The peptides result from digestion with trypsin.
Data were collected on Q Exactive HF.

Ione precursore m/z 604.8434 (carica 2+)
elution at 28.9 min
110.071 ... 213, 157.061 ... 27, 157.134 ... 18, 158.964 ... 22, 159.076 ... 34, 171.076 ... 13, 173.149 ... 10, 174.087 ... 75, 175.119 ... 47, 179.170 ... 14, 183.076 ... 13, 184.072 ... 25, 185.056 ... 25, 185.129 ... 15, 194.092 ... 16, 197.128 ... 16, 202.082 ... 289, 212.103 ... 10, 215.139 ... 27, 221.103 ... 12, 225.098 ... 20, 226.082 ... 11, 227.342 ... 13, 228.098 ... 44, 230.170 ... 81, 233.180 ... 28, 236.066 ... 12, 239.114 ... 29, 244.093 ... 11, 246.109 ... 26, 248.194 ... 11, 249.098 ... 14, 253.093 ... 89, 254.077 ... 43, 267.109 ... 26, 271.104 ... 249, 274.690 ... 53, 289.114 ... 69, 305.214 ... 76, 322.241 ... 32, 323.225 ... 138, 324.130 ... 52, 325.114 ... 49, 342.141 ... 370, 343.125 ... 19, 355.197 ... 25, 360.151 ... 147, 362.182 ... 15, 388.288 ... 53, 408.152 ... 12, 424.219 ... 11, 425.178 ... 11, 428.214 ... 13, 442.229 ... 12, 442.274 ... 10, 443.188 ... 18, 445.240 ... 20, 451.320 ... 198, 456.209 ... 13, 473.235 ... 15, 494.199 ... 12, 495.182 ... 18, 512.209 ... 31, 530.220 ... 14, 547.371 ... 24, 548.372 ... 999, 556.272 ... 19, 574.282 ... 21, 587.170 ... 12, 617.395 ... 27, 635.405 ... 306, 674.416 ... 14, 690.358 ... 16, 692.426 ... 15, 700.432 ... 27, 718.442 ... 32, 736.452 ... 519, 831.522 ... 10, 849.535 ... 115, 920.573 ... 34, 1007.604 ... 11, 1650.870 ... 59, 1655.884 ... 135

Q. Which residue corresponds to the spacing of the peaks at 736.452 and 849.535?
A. They sit 113.083 apart, and that matches leucine or isoleucine (L/I) (residue mass 113.084).

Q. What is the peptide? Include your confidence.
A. NSSAITSPK[TMTpro]
Est. probability: 0.99

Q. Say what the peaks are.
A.
| m/z | ion |
|---|---|
| 548.372 | y2 |
| 736.452 | y4 |
| 342.141 | b4-H2O |
| 635.405 | y3 |
| 202.082 | b2 |
| 271.104 | b3-H2O |
| 451.320 | y1 |
| 360.151 | b4 |
| 849.535 | y5 |
| 305.214 | cleaved tag |
| 174.087 | a2 |
| 289.114 | b3 |
| 228.098 | int(SSA-H2O) |
| 920.573 | y6 |
| 159.076 | int(SA) |
| 718.442 | y4-H2O |
| 617.395 | y3-H2O |
| 215.139 | int(IT) |
| 246.109 | int(SSA) |
| 184.072 | b2-H2O |
| 185.056 | b2-NH3 |
| 574.282 | b6 |
| 445.240 | a5 |
| 556.272 | b6-H2O |
| 343.125 | b4-NH3 |
| 157.134 | int(AI-CO) |
| 197.128 | int(IT-H2O) |
| 473.235 | b5 |
| 185.129 | int(AI) |
| 456.209 | b5-NH3 |
| 1007.604 | y7 |
| 831.522 | y5-H2O |

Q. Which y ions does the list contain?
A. y1, y2, y3, y4, y5, y6 and y7.

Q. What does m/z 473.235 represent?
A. The peak at m/z 473.235 is assigned to b5, which represents the first 5 residues (NSSAI), charge 1+.

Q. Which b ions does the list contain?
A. b2, b3, b4, b5 and b6.

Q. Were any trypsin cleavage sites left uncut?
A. Count: 0.